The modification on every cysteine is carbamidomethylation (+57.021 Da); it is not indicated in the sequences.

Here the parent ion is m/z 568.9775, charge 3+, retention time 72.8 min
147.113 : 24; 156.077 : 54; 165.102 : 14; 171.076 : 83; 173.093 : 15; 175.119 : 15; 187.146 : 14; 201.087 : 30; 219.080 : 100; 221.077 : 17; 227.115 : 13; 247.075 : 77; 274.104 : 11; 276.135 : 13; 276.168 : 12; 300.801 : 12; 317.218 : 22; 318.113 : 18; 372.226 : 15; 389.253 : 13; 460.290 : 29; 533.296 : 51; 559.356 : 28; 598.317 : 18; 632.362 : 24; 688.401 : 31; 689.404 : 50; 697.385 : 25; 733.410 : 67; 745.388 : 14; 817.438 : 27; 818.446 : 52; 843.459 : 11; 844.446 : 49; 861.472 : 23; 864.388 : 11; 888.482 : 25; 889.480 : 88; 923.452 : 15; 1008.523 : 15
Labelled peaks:
y1 +K	147.113
y3 +GL	317.218
y5 +SE	533.296
y6 +V	632.362
y7 +T	733.410
y8 +Q	861.472
y9 +F	1008.523
b3 +KKD	372.226
b5 +PE	598.317
b6 +V	697.385
b7 +F	844.446
y8-H2O	843.459
int. SEG	274.104
Proposed peptide: KKDPEVFQTVSEGLK
Posterior probability: 99%
Modifications: none | Molecular formula: C76H125N19O25 | Calculated monoisotopic mass: 1703.9094 Da | Mass error: +0.7 ppm | Bonds covered: 9 of 14 | From protein: EH domain-containing protein 3 (Ehd3, Q8R491) | Protein positions: 12-26
Likely interfering peptide: DMAEEVAITR, 2+, precursor 567.78. Ions: y1 175.119, b2 247.075, y2 276.168, b3 318.113, y3 389.253, y4 460.290, y5 559.356, y6 688.401, y7 817.438, y8 888.482

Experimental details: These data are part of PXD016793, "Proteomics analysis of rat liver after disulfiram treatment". Sampled organism(s): Rattus norvegicus. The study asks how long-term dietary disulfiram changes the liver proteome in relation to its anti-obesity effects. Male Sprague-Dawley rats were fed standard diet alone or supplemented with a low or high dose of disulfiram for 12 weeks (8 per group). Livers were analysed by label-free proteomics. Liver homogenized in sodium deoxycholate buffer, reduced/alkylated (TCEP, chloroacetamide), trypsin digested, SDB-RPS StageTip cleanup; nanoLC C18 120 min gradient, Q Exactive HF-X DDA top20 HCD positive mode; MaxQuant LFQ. The digest was prepared with trypsin. Fragment ions were generated by HCD.